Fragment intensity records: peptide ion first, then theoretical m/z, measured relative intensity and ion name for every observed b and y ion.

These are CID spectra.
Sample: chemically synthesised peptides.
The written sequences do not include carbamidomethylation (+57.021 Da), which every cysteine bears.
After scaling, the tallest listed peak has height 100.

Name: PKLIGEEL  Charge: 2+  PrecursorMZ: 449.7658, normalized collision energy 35
• 132.102  13 (y1)
• 226.155  28 (b2)
• 255.176  2 (b5++)
• 261.145  33 (y2)
• 319.697  5 (b6++)
• 339.239  52 (b3)
• 384.219  100 (b7++)
• 390.187  4 (y3)
• 401.239  3 (y7++)
• 452.323  8 (b4)
• 509.345  9 (b5)
• 560.293  23 (y5)
• 638.387  73 (b6)
• 673.377  20 (y6)
• 767.430  77 (b7)
• 801.472  15 (y7)

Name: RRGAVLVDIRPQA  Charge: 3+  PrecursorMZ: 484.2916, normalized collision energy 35
• 221.138  2 (b4++)
• 270.672  4 (b5++)
• 313.210  4 (b2)
• 315.166  5 (y3)
• 327.214  4 (b6++)
• 376.748  4 (b7++)
• 434.262  100 (b8++)
• 471.267  3 (y4)
• 490.804  2 (b9++)
• 568.854  7 (b10++)
• 584.352  61 (y5)
• 617.381  2 (b11++)
• 681.410  1 (b12++)
• 699.378  16 (y6)
• 798.447  4 (y7)

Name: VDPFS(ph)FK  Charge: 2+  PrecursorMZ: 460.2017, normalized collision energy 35
• 147.113  2 (y1)
• 215.103  31 (b2)
• 294.181  8 (y2)
• 304.628  1 (y4++)
• 312.155  1 (b3)
• 353.154  77 (y5++)
• 410.667  100 (y6++)
• 608.248  5 (y4)
• 626.222  3 (b5)
• 705.301  81 (y5)
• 773.291  3 (b6)
• 820.328  3 (y6)

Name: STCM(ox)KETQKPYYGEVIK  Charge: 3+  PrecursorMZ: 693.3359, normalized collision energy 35
• 260.197  3 (y2)
• 349.118  3 (b3)
• 359.265  5 (y3)
• 427.673  3 (b7++)
• 436.232  2 (y7++)
• 484.758  29 (y8++)
• 488.308  2 (y4)
• 491.702  2 (b8++)
• 496.153  4 (b4)
• 545.329  7 (y5)
• 548.805  10 (y9++)
• 555.750  8 (b9++)
• 604.276  8 (b10++)
• 612.835  3 (y10++)
• 624.248  10 (b5)
• 663.359  21 (y11++)
• 685.808  6 (b11++)
• 708.393  11 (y6)
• 727.880  6 (y12++)
• 753.291  10 (b6)
• 767.339  4 (b12++)
• 791.927  9 (y13++)
• 795.850  2 (b13++)
• 854.338  7 (b7)
• 860.371  13 (b14++)
• 865.445  9 (y14++)
• 871.456  11 (y7)
• 909.906  17 (b15++)
• 945.460  22 (y15++)
• 966.448  15 (b16++)
• 968.509  100 (y8)
• 982.397  20 (b8)
• 1096.604  4 (y9)
• 1110.492  11 (b9)

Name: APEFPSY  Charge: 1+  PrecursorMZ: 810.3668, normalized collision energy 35
• 269.113  10 (y2)
• 298.140  15 (b3)
• 366.166  100 (y3)
• 445.208  92 (b4)
• 513.234  49 (y4)
• 542.261  13 (b5)
• 629.293  48 (b6)
• 642.277  3 (y5)
• 739.330  18 (y6)